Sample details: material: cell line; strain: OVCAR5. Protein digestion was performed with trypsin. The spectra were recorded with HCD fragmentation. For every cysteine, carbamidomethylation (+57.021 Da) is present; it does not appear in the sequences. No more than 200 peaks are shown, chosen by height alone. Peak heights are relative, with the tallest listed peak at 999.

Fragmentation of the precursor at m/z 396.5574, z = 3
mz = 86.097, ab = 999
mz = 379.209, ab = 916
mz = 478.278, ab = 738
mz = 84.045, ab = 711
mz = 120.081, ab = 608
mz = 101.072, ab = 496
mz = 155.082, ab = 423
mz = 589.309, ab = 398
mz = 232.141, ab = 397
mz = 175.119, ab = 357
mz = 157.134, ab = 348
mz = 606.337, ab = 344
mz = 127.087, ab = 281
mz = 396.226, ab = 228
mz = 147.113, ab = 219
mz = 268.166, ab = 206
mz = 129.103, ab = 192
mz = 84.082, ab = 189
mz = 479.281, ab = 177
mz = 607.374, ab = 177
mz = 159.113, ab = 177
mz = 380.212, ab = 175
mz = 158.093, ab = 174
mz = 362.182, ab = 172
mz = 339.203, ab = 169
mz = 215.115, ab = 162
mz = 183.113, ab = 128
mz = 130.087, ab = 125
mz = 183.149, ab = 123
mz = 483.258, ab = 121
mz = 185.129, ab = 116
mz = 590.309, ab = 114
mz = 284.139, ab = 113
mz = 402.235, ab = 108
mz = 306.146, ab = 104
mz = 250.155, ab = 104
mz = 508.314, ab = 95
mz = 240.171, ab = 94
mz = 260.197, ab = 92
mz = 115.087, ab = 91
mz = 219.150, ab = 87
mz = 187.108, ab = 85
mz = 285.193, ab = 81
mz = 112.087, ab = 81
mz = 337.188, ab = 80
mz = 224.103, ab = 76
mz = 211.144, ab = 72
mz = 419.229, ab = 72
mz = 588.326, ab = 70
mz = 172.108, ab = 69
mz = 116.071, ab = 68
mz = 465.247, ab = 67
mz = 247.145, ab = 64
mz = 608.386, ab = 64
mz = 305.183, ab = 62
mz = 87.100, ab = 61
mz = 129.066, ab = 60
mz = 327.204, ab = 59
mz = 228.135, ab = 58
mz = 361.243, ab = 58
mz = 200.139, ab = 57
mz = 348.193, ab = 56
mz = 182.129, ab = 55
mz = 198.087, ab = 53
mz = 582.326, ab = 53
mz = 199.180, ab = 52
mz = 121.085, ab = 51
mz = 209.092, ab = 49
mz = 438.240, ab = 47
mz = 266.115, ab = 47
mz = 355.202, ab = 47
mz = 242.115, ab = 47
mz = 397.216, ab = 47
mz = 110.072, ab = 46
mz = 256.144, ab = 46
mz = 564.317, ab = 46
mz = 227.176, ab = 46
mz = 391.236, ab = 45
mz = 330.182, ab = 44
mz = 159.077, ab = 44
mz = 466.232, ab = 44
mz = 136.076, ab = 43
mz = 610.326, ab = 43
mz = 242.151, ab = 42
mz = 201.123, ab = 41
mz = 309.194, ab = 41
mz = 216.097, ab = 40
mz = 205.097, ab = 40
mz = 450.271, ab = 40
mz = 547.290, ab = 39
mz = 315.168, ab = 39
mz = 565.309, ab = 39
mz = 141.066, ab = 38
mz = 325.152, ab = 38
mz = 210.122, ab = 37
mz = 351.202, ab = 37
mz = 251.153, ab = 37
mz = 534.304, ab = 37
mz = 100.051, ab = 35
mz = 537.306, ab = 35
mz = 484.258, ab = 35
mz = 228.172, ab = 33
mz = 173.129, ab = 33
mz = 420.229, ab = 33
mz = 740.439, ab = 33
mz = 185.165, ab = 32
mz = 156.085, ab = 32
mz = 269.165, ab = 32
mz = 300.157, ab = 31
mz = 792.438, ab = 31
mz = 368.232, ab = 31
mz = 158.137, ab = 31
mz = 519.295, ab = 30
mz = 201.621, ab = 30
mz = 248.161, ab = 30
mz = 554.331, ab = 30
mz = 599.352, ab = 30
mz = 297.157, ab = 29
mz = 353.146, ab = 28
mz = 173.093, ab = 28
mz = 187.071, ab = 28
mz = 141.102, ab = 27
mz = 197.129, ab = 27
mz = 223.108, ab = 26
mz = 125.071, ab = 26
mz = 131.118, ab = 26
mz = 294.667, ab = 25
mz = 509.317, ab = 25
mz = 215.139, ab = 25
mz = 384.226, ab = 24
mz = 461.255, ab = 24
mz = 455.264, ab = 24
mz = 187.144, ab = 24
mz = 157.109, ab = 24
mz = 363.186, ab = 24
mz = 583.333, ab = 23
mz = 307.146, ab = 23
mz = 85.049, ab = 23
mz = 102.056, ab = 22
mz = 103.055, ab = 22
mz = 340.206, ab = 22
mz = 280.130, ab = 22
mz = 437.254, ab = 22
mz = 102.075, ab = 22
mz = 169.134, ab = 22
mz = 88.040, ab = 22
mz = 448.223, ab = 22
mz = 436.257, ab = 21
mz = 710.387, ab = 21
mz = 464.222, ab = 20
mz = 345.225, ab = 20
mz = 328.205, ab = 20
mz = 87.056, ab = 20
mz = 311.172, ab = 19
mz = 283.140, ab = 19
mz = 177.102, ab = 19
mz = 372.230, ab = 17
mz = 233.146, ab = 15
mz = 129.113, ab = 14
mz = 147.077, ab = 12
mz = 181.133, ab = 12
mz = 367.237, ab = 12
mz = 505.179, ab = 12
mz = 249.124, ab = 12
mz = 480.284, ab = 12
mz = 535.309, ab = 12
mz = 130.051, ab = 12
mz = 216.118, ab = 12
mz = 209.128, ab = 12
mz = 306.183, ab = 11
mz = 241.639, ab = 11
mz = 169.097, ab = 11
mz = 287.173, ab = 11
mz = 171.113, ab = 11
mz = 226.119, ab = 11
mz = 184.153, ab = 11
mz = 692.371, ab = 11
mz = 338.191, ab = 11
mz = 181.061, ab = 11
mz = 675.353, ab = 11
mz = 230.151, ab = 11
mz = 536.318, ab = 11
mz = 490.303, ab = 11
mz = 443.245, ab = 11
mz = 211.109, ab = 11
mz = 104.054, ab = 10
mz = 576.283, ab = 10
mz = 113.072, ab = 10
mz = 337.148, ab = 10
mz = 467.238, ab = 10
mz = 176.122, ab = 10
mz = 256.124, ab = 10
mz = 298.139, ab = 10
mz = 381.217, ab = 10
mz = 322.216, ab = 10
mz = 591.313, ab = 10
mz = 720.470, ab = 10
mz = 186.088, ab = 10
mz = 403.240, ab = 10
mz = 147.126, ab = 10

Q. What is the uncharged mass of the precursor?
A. 1186.650 Da; that is (m/z − 1.00728) times 3.

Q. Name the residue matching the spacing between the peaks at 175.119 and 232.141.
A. The match is glycine (G): gap 57.022, residue mass 57.021.

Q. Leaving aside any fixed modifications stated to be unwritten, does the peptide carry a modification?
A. No modification to report.

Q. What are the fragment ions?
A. 84.05 (immonium Q-17), 85.05 (immonium Q-17 M+1), 86.10 (immonium L/I), 87.10 (immonium L/I M+1), 101.07 (immonium Q), 102.08 (immonium Q M+1), 112.09 (immonium R-17), 120.08 (immonium F), 121.09 (immonium F M+1), 127.09 (a2), 129.11 (immonium R), 155.08 (b2), 156.09 (b2 M+1), 157.11 (y1-18), 158.09 (y1-17), 159.11 (internal SV-28), 169.10 (internal SV-18), 175.12 (y1), 176.12 (y1 M+1), 177.10 (internal FG-28), 183.15 (internal PL-28), 184.15 (internal PL-28 M+1), 187.11 (internal SV), 198.09 (internal QS-18), 200.14 (internal VQ-28), 205.10 (internal FG), 211.14 (internal PL), 215.12 (y2-17), 216.10 (internal QS), 216.12 (y2-17 M+1), 219.15 (internal VF-28), 228.14 (internal VQ), 232.14 (y2), 233.15 (y2 M+1), 240.17 (a3), 242.15 (internal LQ), 247.15 (internal VF), 250.16 (b3-18), 268.17 (b3), 297.16 (internal QSV-18), 315.17 (internal QSV), 327.20 (internal VQV), 328.21 (internal VQV M+1), 339.20 (internal PLQ), 340.21 (internal PLQ M+1), 362.18 (y3-17), 363.19 (y3-17 M+1), 379.21 (y3), 380.21 (y3 M+1), 381.22 (y3 M+2), 455.26 (a5), 461.26 (y4-17), 465.25 (b5-18), 466.23 (b5-17), 467.24 (b5-17 M+1), 478.28 (y4), 479.28 (y4 M+1), 480.28 (y4 M+2), 483.26 (b5), 484.26 (b5 M+1), 554.33 (a6), 564.32 (b6-18), 582.33 (b6), 583.33 (b6 M+1), 589.31 (y5-17), 590.31 (y5-17 M+1), 591.31 (y5-17 M+2), 606.34 (y5), 692.37 (b7-18), 710.39 (b7), 792.44 (y7)

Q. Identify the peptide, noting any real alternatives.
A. GPLQSVQVFGR
Assignment confidence: confident, 99%

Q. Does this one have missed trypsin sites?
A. None were missed.

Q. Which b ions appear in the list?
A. b2, b3, b5, b6 and b7.

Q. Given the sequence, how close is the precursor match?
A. The mass error is +3.8 ppm, as the calculated m/z is 396.5559.